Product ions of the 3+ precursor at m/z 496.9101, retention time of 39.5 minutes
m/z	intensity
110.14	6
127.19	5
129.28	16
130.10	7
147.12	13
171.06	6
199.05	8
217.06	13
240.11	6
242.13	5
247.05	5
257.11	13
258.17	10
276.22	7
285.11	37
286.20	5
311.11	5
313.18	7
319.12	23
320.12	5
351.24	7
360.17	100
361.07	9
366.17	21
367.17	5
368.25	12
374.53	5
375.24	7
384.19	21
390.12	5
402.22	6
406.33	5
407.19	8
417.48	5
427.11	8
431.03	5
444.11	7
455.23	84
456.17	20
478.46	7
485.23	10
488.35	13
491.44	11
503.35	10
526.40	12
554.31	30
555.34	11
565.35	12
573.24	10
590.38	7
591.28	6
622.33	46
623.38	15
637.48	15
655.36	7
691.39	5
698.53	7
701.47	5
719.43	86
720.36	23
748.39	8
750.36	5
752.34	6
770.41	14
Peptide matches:
  HFVAVTDPGSAMEK, 0.99
PTMs: none; Elemental formula: C65H101N17O21S; Mass error: +0.4 ppm; Bonds covered: 11 of 13; Source protein: Transaldolase (tal, A0AAX3WE21); Organism: Methylorubrum extorquens; Observed mass: 1487.708 Da
Ions assigned:
147.12: y1
257.11: a2
276.22: y2
285.11: b2
360.17: y7++
366.17: b3-H2O
367.17: b3-H2O M+1
384.19: b3
407.19: y3
455.23: b4
456.17: b4 M+1
554.31: b5
555.34: b5 M+1
565.35: y5
622.33: y6
623.38: y6 M+1
655.36: b6
719.43: y7
720.36: y7 M+1
752.34: b7-H2O
770.41: b7

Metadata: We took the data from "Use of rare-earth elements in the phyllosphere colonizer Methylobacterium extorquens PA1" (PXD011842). The sample material stems from Methylorubrum extorquens PA1. The sample: strain: PA1; material: bacterial cells; setting: in planta (Arabidopsis thaliana phyllosphere). Protease used: trypsin. Note that the data were acquired on Orbitrap Fusion with HCD fragmentation. Fragment masses are of low resolution, good to about 0.5 m/z.